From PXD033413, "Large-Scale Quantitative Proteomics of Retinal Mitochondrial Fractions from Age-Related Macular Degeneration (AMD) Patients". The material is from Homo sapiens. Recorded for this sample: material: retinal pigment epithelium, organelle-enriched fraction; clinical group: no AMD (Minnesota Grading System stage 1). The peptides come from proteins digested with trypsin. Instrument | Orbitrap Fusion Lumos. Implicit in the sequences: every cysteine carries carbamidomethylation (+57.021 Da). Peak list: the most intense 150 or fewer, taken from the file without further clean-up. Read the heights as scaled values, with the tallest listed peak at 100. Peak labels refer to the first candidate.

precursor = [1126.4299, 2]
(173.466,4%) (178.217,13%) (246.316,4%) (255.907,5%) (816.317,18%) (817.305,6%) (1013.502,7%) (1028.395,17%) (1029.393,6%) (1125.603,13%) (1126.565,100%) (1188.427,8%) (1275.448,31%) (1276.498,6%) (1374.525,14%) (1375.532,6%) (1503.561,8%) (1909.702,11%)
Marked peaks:
y6 816.317
y8 1028.395
y9 1188.427
y10 1275.448
y11 1374.525
y12 1503.561
y8+i 1029.393
y11+i 1375.532
Sequence: DVKCDMEVSCPDGYTCCR (0.90)
Modifications: only the fixed ones; Formula: C87H138N26O34S5; Calculated mass: 2250.8472 Da; Share of listed intensity explained: 39%; Cleavages seen: 6 of 17; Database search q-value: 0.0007; Organism: Homo sapiens; Order taken from the database: D1-M6, P11-D12, G13-R18